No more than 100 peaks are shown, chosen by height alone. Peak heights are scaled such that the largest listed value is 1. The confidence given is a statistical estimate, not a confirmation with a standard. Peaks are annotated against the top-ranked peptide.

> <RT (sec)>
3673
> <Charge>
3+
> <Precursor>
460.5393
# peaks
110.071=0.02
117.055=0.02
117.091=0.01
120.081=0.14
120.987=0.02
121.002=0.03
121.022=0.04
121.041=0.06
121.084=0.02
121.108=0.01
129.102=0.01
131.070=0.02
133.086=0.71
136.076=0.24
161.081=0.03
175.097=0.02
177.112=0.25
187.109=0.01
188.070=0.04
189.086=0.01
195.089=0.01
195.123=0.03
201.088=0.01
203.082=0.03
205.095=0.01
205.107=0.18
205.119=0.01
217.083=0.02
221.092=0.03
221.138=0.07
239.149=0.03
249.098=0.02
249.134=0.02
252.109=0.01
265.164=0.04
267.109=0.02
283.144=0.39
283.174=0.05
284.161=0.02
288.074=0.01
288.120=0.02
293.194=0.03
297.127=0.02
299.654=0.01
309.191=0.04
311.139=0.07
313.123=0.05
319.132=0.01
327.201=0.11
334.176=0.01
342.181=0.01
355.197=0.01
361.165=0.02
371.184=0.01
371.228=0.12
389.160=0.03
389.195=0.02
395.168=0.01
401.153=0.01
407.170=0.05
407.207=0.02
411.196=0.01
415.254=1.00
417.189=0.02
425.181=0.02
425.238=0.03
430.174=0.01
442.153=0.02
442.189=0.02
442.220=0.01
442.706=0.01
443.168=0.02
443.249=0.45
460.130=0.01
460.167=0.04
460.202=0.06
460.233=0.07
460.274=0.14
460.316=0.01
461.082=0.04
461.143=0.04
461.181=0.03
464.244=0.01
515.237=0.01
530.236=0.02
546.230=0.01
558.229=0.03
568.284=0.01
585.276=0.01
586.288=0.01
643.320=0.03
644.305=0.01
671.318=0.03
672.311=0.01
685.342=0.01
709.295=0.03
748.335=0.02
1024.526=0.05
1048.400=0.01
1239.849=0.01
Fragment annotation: 417.19 is y3 +HNF | 546.23 is y4 +E | 709.30 is y5 +Y | 201.09 is b2 +AE | 395.17 is b4 +HG | 558.23 is b5 +Y | 671.32 is b6 +L | 530.24 is a5 | 643.32 is a6 | 110.07 is imm(H) | 120.08 is imm(F) | 136.08 is imm(Y)
Peptide: AEHGYLYEHNF [90%]
Mods: none; Theoretical neutral mass: 1378.5942 Da; Explained intensity: 10%; Bonds covered: 6 of 10; Protein match: GPI alpha-1,6-mannosyltransferase 2 (PIGV, Q9NUD9); Position in protein: 75-85; Order taken from the database: A1-E2, H3-G4, H9-F11

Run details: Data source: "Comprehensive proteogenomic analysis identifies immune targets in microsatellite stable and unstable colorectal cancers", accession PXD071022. Sample source (organism): Homo sapiens. Experimental condition: material: primary tumor tissue (sigmoid colon); clinical group: colon adenocarcinoma; extract: HLA class I peptides (W6/32 immunoprecipitation). No protease was used to prepare these peptides. The instrument in this experiment was Orbitrap Ascend.